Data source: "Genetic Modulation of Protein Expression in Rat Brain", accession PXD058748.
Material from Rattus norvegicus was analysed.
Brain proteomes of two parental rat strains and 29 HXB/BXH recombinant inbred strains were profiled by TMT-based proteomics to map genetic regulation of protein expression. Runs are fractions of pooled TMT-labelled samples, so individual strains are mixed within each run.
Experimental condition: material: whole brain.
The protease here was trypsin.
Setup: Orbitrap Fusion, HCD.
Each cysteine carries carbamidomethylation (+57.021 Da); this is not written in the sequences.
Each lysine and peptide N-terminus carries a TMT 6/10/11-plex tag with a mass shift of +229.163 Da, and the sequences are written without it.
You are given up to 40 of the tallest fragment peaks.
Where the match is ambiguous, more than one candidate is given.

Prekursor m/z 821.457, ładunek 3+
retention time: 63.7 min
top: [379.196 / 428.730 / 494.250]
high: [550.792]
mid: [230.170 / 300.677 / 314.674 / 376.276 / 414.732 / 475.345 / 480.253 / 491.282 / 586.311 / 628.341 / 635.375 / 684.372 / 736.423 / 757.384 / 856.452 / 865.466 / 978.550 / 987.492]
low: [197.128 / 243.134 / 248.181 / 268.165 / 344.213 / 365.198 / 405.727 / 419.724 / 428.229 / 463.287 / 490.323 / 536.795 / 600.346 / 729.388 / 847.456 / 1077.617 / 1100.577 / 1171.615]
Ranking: {"NFHEVMLALTVLETCVK": 0.99}
PTMs: only the fixed ones
Formula: C105[13C]8H186N24[15N]2O30S2
Calculated mass: 2461.3479 Da
Explained intensity: 88%
Backbone bonds with an ion: 15 of 16
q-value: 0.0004
From protein: Target of myb1 homolog (Chicken), isoform CRA_a (Tom1, A6JY95)
Protein positions: 63-79
Protein's organism: Rattus norvegicus
Observed mass: 2461.349 Da
Order not fixed by the main ion series: L9-T10
Fragment ions:
230.17 → cleaved tag
243.13 → int LE
314.67 → b3^2
344.21 → b1
376.28 → y1
379.20 → b4^2
419.72 → b5-H2O^2
428.73 → b5^2
463.29 → a2
475.35 → y2
491.28 → b2
494.25 → b6^2
550.79 → b7^2
586.31 → b8^2
600.35 → a3
628.34 → b3
635.38 → y3
684.37 → b10-H2O^2
729.39 → a4
736.42 → y4
757.38 → b4
847.46 → y5-H2O
856.45 → b5
865.47 → y5
978.55 → y6
987.49 → b6
1077.62 → y7
1100.58 → b7
1171.62 → b8